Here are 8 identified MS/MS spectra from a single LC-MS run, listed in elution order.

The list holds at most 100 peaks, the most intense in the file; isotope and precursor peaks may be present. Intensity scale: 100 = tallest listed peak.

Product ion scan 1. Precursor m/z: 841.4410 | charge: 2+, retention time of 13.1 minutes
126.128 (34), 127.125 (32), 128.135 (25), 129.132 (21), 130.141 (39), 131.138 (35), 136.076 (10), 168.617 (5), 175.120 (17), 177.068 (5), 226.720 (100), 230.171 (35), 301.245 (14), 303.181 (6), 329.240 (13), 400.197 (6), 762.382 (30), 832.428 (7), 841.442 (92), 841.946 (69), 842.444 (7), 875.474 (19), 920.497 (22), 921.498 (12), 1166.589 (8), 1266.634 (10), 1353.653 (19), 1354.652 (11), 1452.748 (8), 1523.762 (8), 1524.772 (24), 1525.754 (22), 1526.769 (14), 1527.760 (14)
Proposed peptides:
1. (+229.16)-VSGSSDLYQVNQR (prob. 90%)
Calculated monoisotopic mass: 1680.8634 Da
Explained intensity: 75%
Bond coverage: 7 of 12
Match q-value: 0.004
Order taken from the database: G3-D6, Y8-Q9, V10-N11
Peak identities: 175.12 y1 +R, 303.18 y2 +Q, 920.50 y7, 1266.63 y11, 1353.65 y12 +S, 329.24 b1 +(+229.16)-V, 762.38 b6, 875.47 b7 +L, 1166.59 b9 +YQ, 400.20 y3-17, 301.25 a1, 832.43 precursor-18^2, 841.44 precursor^2, 136.08 imm(Y), 230.17 cleaved tag, 126.13 tag reporter, 127.13 tag reporter, 128.14 tag reporter, 129.13 tag reporter, 130.14 tag reporter, 131.14 tag reporter, 841.95 precursor^2 isotope, 842.44 precursor^2 2nd isotope, 921.50 y7 isotope, 1354.65 y12 isotope

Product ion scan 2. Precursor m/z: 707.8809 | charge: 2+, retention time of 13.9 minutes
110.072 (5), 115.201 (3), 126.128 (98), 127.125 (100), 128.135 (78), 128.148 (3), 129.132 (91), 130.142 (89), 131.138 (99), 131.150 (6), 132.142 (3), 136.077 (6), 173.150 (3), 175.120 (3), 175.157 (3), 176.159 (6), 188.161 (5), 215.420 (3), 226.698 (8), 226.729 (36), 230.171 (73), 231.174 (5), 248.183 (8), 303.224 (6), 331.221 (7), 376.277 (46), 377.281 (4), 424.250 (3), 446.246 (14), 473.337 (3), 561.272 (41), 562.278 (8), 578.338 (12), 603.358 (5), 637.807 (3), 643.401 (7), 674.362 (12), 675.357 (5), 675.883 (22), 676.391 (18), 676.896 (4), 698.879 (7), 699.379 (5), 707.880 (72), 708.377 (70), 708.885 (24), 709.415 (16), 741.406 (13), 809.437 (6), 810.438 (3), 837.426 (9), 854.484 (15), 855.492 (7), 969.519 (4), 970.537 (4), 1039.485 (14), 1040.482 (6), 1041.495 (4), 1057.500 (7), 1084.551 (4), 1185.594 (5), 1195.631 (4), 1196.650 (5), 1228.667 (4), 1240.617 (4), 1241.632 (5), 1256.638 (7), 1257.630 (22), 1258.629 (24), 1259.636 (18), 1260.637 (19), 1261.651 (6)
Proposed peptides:
1. (+229.16)-TDDLYSDK(+229.16) (prob. 99%)
Calculated monoisotopic mass: 1413.7393 Da
Explained intensity: 78%
Bond coverage: 6 of 7
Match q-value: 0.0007
Order taken from the database: S6-D7
Peak identities: 376.28 y1 +K(+229.16), 578.34 y3 +SD, 741.41 y4 +Y, 854.48 y5 +L, 969.52 y6 +D, 1084.55 y7 +D, 331.22 b1 +(+229.16)-T, 446.25 b2 +D, 561.27 b3 +D, 674.36 b4 +L, 837.43 b5 +Y, 1039.49 b7 +SD, 303.22 a1, 809.44 a5, 698.88 precursor-18^2, 707.88 precursor^2, 136.08 imm(Y), 230.17 cleaved tag, 126.13 tag reporter, 127.13 tag reporter, 128.14 tag reporter, 129.13 tag reporter, 130.14 tag reporter, 131.14 tag reporter, 131.15 tag reporter, 132.14 tag reporter isotope, 231.17 cleaved tag isotope, 377.28 y1 isotope, 562.28 b3 isotope, 675.36 b4 isotope, 699.38 precursor-18^2 isotope, 708.38 precursor^2 isotope, 708.89 precursor^2 2nd isotope, 810.44 a5 isotope, 855.49 y5 isotope, 970.54 y6 isotope, 1040.48 b7 isotope, 1041.50 b7 2nd isotope

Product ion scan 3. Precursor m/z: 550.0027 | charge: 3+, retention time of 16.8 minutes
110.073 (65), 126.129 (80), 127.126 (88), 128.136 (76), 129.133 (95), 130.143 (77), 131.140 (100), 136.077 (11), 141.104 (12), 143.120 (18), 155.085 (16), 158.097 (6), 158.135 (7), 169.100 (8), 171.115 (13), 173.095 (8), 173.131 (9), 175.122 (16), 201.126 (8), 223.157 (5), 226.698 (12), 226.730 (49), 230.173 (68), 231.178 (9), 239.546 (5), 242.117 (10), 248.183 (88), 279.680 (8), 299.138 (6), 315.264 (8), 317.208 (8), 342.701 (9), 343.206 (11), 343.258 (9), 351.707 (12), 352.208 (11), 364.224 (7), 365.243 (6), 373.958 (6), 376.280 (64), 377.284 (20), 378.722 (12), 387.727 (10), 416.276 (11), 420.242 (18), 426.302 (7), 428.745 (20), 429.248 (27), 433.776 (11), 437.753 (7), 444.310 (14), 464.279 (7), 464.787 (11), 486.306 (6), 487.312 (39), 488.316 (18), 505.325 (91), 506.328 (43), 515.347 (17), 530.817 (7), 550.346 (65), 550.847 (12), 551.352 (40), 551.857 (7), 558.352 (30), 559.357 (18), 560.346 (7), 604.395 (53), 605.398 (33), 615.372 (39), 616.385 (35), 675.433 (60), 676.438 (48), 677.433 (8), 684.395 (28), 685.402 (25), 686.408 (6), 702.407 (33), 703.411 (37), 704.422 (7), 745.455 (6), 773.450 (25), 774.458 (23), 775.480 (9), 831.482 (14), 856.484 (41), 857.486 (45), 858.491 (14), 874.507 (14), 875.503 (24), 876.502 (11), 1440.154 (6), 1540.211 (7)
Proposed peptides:
1. (+229.16)-SVAAGSATVAVEK(+229.16) (prob. 99%)
Calculated monoisotopic mass: 1646.9609 Da
Explained intensity: 60%
Bond coverage: 11 of 12
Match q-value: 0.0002
Order taken from the database: T8-V9
Peak identities: 376.28 y1 +K(+229.16), 505.33 y2 +E, 604.40 y3 +V, 675.43 y4 +A, 317.21 b1 +(+229.16)-S, 416.28 b2 +V, 487.31 b3 +A, 558.35 b4 +A, 615.37 b5 +G, 702.41 b6 +S, 773.45 b7 +A, 684.40 b6-18, 856.48 b8-18, 745.46 a7, 343.21 internal ATVA, 230.17 cleaved tag, 126.13 tag reporter, 127.13 tag reporter, 128.14 tag reporter, 129.13 tag reporter, 130.14 tag reporter, 131.14 tag reporter, 231.18 cleaved tag isotope, 377.28 y1 isotope, 488.32 b3 isotope, 506.33 y2 isotope, 559.36 b4 isotope, 605.40 y3 isotope, 676.44 y4 isotope, 677.43 y4 2nd isotope, 774.46 b7 isotope, 857.49 b8-18 isotope, 858.49 b8-18 2nd isotope

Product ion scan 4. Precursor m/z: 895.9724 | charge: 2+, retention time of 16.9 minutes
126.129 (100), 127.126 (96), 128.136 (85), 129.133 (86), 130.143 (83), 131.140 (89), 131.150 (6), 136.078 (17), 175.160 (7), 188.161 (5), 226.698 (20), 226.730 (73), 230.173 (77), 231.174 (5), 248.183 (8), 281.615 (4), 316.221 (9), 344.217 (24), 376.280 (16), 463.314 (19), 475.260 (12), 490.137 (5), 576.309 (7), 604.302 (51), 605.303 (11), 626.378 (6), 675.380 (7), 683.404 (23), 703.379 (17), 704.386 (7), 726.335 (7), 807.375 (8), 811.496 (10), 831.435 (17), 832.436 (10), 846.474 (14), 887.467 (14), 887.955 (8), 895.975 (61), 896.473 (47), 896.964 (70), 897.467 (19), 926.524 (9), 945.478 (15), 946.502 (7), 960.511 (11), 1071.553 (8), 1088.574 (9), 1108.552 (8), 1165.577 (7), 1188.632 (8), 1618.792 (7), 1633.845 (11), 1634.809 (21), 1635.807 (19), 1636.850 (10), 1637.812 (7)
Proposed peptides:
1. (+229.16)-NMEVQNYGYSK(+229.16) (prob. 99%)
Calculated monoisotopic mass: 1789.9075 Da
Explained intensity: 83%
Bond coverage: 10 of 10
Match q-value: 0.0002
Order taken from the database: none
Peak identities: 376.28 y1 +K(+229.16), 463.31 y2 +S, 626.38 y3 +Y, 683.40 y4 +G, 846.47 y5 +Y, 960.51 y6 +N, 1088.57 y7 +Q, 344.22 b1 +(+229.16)-N, 475.26 b2 +M, 604.30 b3 +E, 703.38 b4 +V, 831.44 b5 +Q, 945.48 b6 +N, 1108.55 b7 +Y, 1165.58 b8 +G, 1071.55 y7-17, 316.22 a1, 576.31 a3, 675.38 a4, 887.47 precursor-17^2, 895.98 precursor^2, 136.08 imm(Y), 230.17 cleaved tag, 126.13 tag reporter, 127.13 tag reporter, 128.14 tag reporter, 129.13 tag reporter, 130.14 tag reporter, 131.14 tag reporter, 131.15 tag reporter, 231.17 cleaved tag isotope, 605.30 b3 isotope, 704.39 b4 isotope, 832.44 b5 isotope, 887.96 precursor-17^2 isotope, 896.47 precursor^2 isotope, 896.96 precursor^2 2nd isotope, 897.47 precursor^2 3rd isotope

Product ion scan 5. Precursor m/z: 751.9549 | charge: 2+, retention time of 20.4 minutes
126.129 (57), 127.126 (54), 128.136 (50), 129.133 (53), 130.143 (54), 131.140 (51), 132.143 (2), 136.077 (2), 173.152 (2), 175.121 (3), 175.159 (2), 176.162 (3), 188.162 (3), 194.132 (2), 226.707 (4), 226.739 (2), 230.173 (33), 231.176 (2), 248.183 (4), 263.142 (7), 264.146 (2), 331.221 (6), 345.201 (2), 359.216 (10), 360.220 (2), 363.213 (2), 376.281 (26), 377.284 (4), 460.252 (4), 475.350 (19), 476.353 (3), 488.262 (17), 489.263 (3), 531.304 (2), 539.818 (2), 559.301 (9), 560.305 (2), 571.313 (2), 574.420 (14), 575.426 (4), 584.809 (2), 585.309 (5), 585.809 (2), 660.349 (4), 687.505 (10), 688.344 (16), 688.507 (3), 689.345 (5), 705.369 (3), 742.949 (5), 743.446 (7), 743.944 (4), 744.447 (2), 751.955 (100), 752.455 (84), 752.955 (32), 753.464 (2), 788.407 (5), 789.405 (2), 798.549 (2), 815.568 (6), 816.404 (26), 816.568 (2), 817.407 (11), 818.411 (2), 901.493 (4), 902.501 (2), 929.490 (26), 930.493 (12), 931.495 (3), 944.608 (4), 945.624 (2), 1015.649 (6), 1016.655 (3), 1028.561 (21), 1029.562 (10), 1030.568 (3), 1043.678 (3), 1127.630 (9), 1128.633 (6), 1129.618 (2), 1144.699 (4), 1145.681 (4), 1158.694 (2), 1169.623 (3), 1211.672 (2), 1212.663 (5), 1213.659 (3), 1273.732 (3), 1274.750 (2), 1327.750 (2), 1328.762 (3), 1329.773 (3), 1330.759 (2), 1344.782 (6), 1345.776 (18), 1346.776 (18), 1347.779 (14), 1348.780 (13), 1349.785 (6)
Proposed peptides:
1. (+229.16)-EEAEQLVVK(+229.16) (prob. 99%)
Calculated monoisotopic mass: 1501.8758 Da
Explained intensity: 84%
Bond coverage: 8 of 8
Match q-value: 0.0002
Order taken from the database: none
Peak identities: 376.28 y1 +K(+229.16), 475.35 y2 +V, 574.42 y3 +V, 687.51 y4 +L, 815.57 y5 +Q, 944.61 y6 +E, 1015.65 y7 +A, 1144.70 y8 +E, 359.22 b1 +(+229.16)-E, 488.26 b2 +E, 559.30 b3 +A, 688.34 b4 +E, 816.40 b5 +Q, 929.49 b6 +L, 1028.56 b7 +V, 1127.63 b8 +V, 331.22 a1, 531.30 a3, 660.35 a4, 788.41 a5, 901.49 a6, 742.95 precursor-18^2, 743.45 precursor-17^2, 751.96 precursor^2, 230.17 cleaved tag, 126.13 tag reporter, 127.13 tag reporter, 128.14 tag reporter, 129.13 tag reporter, 130.14 tag reporter, 131.14 tag reporter, 132.14 tag reporter isotope, 231.18 cleaved tag isotope, 360.22 b1 isotope, 377.28 y1 isotope, 476.35 y2 isotope, 489.26 b2 isotope, 560.31 b3 isotope, 575.43 y3 isotope, 688.51 y4 isotope, 689.35 b4 isotope, 743.94 precursor-17^2 isotope, 744.45 precursor-17^2 2nd isotope, 752.46 precursor^2 isotope, 752.96 precursor^2 2nd isotope, 753.46 precursor^2 3rd isotope, 789.41 a5 isotope, 816.57 y5 isotope, 817.41 b5 isotope, 818.41 b5 2nd isotope, 902.50 a6 isotope, 930.49 b6 isotope, 931.50 b6 2nd isotope, 945.62 y6 isotope, 1016.66 y7 isotope, 1029.56 b7 isotope, 1030.57 b7 2nd isotope, 1128.63 b8 isotope, 1129.62 b8 2nd isotope

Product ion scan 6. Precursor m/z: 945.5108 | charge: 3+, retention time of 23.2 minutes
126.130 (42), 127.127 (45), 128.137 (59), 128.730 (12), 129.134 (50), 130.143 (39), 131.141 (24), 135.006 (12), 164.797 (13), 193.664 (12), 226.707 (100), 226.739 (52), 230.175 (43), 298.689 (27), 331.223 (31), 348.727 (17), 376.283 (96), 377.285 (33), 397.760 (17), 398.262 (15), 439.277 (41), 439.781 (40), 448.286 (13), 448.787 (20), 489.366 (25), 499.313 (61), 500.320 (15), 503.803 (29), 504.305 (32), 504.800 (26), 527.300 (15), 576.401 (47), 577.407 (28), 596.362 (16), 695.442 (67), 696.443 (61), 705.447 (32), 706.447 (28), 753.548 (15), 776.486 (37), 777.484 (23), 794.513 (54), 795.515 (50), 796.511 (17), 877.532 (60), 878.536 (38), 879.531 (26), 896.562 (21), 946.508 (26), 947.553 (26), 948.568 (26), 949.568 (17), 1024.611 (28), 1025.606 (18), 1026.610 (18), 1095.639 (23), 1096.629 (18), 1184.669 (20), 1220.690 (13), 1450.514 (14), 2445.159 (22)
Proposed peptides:
1. (+229.16)-TPAPVVTEASSEESGNTATAESIK(+229.16) (prob. 99%)
Calculated monoisotopic mass: 2833.4599 Da
Explained intensity: 71%
Bond coverage: 15 of 23
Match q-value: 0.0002
Order taken from the database: P2-A3, T7-E8, S10-S14, G15-T17
Peak identities: 376.28 y1 +K(+229.16), 489.37 y2 +I, 576.40 y3 +S, 705.45 y4 +E, 776.49 y5 +A, 877.53 y6 +T, 439.28 y6^2, 948.57 y7 +A, 1220.69 y10 +GNT, 331.22 b1 +(+229.16)-T, 499.31 b3 +PA, 596.36 b4 +P, 695.44 b5 +V, 794.51 b6 +V, 1024.61 b8 +TE, 1095.64 b9 +A, 230.18 cleaved tag, 126.13 tag reporter, 127.13 tag reporter, 128.14 tag reporter, 129.13 tag reporter, 130.14 tag reporter, 131.14 tag reporter, 377.29 y1 isotope, 439.78 y6^2 isotope, 500.32 b3 isotope, 577.41 y3 isotope, 696.44 b5 isotope, 706.45 y4 isotope, 777.48 y5 isotope, 795.52 b6 isotope, 796.51 b6 2nd isotope, 878.54 y6 isotope, 879.53 y6 2nd isotope, 949.57 y7 isotope, 1025.61 b8 isotope, 1026.61 b8 2nd isotope, 1096.63 b9 isotope

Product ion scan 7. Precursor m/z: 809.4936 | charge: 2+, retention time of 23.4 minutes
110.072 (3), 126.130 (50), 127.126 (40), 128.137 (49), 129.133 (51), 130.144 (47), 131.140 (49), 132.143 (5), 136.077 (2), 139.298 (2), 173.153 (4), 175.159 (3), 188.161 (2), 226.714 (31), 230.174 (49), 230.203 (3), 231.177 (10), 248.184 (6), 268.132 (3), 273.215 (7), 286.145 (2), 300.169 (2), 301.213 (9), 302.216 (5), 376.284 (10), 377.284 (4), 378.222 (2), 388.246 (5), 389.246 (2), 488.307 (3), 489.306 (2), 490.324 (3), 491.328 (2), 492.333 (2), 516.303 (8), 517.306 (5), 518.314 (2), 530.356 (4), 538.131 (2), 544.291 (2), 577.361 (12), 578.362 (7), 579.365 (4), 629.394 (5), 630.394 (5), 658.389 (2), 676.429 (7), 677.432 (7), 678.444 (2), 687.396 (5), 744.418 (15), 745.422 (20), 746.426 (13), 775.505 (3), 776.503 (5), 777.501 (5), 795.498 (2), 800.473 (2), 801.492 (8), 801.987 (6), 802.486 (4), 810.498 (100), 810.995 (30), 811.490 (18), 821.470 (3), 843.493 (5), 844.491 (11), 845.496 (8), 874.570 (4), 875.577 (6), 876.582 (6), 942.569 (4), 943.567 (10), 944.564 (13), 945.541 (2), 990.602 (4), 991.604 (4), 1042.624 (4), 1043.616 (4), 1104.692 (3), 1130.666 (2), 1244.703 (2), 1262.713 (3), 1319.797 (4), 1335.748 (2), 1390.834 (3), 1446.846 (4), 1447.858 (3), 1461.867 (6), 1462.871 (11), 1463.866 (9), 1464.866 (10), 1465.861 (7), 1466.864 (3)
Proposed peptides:
1. (+229.16)-ASQLDVVVSNK(+229.16) (prob. 99%)
Calculated monoisotopic mass: 1616.9503 Da
Explained intensity: 50%
Bond coverage: 10 of 10
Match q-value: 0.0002
Organism: Arabidopsis thaliana
Order taken from the database: none
Peak identities: 376.28 y1 +K(+229.16), 490.32 y2 +N, 577.36 y3 +S, 676.43 y4 +V, 775.51 y5 +V, 874.57 y6 +V, 301.21 b1 +(+229.16)-A, 388.25 b2 +S, 516.30 b3 +Q, 629.39 b4 +L, 744.42 b5 +D, 843.49 b6 +V, 942.57 b7 +V, 273.22 a1, 488.31 a3, 230.17 cleaved tag, 126.13 tag reporter, 127.13 tag reporter, 128.14 tag reporter, 129.13 tag reporter, 130.14 tag reporter, 131.14 tag reporter, 132.14 tag reporter isotope, 231.18 cleaved tag isotope, 377.28 y1 isotope, 389.25 b2 isotope, 517.31 b3 isotope, 518.31 b3 2nd isotope, 578.36 y3 isotope, 579.37 y3 2nd isotope

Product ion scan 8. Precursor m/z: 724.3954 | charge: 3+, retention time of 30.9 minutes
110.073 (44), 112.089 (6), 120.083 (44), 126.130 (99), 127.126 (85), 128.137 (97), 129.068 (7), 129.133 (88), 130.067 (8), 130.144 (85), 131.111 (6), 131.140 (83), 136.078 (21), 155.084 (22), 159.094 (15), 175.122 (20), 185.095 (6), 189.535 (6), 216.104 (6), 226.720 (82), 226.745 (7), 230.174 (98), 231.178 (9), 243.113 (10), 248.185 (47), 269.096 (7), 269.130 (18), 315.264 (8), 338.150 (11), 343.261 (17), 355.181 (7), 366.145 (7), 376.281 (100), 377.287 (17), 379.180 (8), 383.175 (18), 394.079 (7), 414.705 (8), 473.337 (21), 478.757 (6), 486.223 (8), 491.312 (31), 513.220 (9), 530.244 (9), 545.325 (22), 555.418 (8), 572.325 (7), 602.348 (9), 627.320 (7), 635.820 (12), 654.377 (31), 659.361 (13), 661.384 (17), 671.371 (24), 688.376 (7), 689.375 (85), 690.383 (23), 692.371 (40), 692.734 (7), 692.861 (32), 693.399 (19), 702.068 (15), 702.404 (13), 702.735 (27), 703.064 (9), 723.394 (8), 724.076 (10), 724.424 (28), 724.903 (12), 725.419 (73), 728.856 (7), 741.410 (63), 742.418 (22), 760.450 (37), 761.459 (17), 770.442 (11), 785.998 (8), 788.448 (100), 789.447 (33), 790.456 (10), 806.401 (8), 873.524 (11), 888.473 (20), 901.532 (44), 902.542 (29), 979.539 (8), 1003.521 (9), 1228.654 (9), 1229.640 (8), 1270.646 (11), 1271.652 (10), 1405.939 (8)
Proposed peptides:
1. (+229.16)-LSDGSVIPGNNFSYDK(+229.16) (prob. 99%)
Calculated monoisotopic mass: 2170.1312 Da
Explained intensity: 71%
Bond coverage: 11 of 15
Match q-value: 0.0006
Order taken from the database: S2-D3, P8-N11
Peak identities: 376.28 y1 +K(+229.16), 491.31 y2 +D, 654.38 y3 +Y, 741.41 y4 +S, 888.47 y5 +F, 1270.65 y9, 635.82 y9^2, 692.37 y10^2 +I, 343.26 b1 +(+229.16)-L, 545.33 b3 +SD, 602.35 b4 +G, 689.38 b5 +S, 788.45 b6 +V, 901.53 b7 +I, 723.39 y4-18, 627.32 y9-17^2, 671.37 b5-18, 770.44 b6-18, 315.26 a1, 661.38 a5, 760.45 a6, 155.08 internal PG, 269.13 internal PGN, 383.18 internal PGNN, 530.24 internal PGNNF, 120.08 imm(F), 136.08 imm(Y), 230.17 cleaved tag, 126.13 tag reporter, 127.13 tag reporter, 128.14 tag reporter, 129.13 tag reporter, 130.14 tag reporter, 131.14 tag reporter, 231.18 cleaved tag isotope, 377.29 y1 isotope, 690.38 b5 isotope, 692.86 y10^2 isotope, 742.42 y4 isotope, 761.46 a6 isotope, 789.45 b6 isotope, 790.46 b6 2nd isotope, 902.54 b7 isotope, 1271.65 y9 isotope

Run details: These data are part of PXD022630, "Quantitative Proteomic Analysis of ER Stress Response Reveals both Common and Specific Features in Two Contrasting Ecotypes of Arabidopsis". The origin of the sample is Arabidopsis thaliana. Experimental condition: material: whole seedlings. Protein cleavage by trypsin. Fragmentation: HCD; instrument: Q Exactive.